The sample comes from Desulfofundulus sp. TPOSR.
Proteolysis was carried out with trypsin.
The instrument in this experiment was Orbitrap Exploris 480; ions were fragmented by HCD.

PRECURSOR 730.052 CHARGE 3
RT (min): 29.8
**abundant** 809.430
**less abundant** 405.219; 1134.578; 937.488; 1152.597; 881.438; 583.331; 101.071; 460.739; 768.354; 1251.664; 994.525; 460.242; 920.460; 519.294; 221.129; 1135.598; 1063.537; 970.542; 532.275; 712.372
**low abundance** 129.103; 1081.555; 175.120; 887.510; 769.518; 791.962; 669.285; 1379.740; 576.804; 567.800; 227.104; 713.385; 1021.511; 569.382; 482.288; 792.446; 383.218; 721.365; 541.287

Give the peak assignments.
- y_1, 175.120
- y_3, 383.218
- y_4, 482.288
- y_5, 583.331
- y_6, 712.372
- y_7, 809.430
- y_7^2, 405.219
- y_8, 937.488
- b_6, 669.285
- b_7, 768.354
- b_8, 881.438
- b_9, 994.525
- b_10, 1081.555
- b_10^2, 541.287
- b_11, 1152.597
- b_11^2, 576.804
- b_12, 1251.664
- b_13, 1379.740
- y_8-NH3, 920.460
- y_8-H2O^2, 460.242
- y_8-NH3^2, 460.739
- b_10-H2O, 1063.537
- b_10-H2O^2, 532.275
- b_11-H2O, 1134.578
- b_11-H2O^2, 567.800
- int. PE, 227.104
- Imm-Q, 101.071

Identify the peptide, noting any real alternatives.
ITDSDHVILSAVQPETVAHR (confidence 99%)

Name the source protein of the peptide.
Putative regulatory protein GFC01_16655 (GFC01_16655, A0A6N7IUR2, Desulfofundulus thermobenzoicus), residues 57 to 76 (not unique: other genes encoding it, 1).

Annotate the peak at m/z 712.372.
The peak at m/z 712.372 is assigned to y_6, which represents the last 6 residues (ETVAHR), charge 1+.

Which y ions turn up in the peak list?
y1, y3, y4, y5, y6, y7 and y8.

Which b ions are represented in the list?
b6, b7, b8, b9, b10, b11, b12 and b13.